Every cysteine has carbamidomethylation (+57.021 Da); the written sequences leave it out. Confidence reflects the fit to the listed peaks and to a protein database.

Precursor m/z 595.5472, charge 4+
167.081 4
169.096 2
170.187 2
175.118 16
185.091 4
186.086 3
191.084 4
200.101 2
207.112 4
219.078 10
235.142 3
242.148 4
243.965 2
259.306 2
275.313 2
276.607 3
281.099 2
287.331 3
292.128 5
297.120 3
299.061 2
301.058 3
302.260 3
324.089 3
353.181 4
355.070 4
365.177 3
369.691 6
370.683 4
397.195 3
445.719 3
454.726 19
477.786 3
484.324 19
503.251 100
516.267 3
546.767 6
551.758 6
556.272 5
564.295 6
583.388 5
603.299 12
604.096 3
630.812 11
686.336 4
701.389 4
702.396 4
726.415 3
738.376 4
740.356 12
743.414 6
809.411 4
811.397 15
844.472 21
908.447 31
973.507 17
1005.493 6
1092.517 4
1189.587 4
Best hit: IQGQELSAYQAPSPPAHSGFHR as its M+1 isotope (90%)
Calculated monoisotopic mass: 2377.1563 Da | Matched intensity: 65% | Cleavages seen: 12 of 21 | Protein's organism: Homo sapiens | Observed mass: 2378.160 Da (M+1 peak)
Peaks accounted for:
- 167.081: internal-PS-18
- 169.096: internal-AP
- 175.118: y1
- 185.091: internal-PS
- 186.086: internal-QG
- 200.101: internal-QA
- 242.148: b2
- 292.128: internal-YQ
- 353.181: internal-APSP
- 370.683: y6^2
- 397.195: y11^3
- 445.719: y8-18^2
- 454.726: y8^2
- 503.251: y9^2
- 516.267: y4
- 546.767: y10^2
- 556.272: b5
- 603.299: y5
- 630.812: y12^2
- 686.336: y13-17^2
- 738.376: b7-18
- 740.356: y6
- 809.411: b8-18
- 811.397: y7
- 908.447: y8
- 1005.493: y9
- 1092.517: y10
- 1189.587: b11
Another precursor seems to contribute: M[Oxidation]AETCVPVLR, 2+, precursor 596.30. Ions: b2 219.078, y4 484.324, y5 583.388, y7 844.472, y8 973.507

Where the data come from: The sample was taken from Homo sapiens. The sample: material: urine; method: MStern blot, Q Exactive, 75 min gradient, DDA. The peptides come from proteins digested with trypsin. Peptides were fragmented with HCD.